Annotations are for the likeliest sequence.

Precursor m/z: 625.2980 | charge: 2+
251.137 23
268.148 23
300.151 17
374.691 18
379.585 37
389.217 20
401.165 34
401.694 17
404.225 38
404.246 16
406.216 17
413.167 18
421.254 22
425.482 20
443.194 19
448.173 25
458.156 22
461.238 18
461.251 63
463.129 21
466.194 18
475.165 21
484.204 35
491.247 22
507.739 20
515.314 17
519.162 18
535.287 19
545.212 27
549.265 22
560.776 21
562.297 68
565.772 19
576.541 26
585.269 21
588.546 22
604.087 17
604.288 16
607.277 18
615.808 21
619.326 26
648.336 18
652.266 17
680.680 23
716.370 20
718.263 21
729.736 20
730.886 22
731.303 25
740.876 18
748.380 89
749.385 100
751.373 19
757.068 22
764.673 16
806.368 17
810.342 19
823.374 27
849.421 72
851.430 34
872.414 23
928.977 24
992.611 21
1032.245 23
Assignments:
404.225,y_3
461.251,y_4
562.297,y_5
748.380,y_6
374.691,y_6 2+
849.421,y_7
560.776,y_10 2+
401.165,b_4
484.204,b_5-H2O
Candidate: EAAETWTGWAK
Estimated confidence: secure
Modified residues: none | Chemical formula: C57H80N14O18 | Observed mass: 1248.581 Da | Residues the ladder does not order: A2-E4, W9-K11

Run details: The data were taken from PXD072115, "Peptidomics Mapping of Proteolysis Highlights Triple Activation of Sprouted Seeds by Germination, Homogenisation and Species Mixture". The study examines how germination, homogenisation of sprouts and co-incubation of homogenates from different species enhance proteolysis of seed proteins. Peptides released from chickpea, lentil, mung bean and broccoli were profiled in soaked seeds, sprouted seeds, and homogenised sprouts incubated alone or mixed with other species. Measurements were performed with timsTOF Pro as the instrument.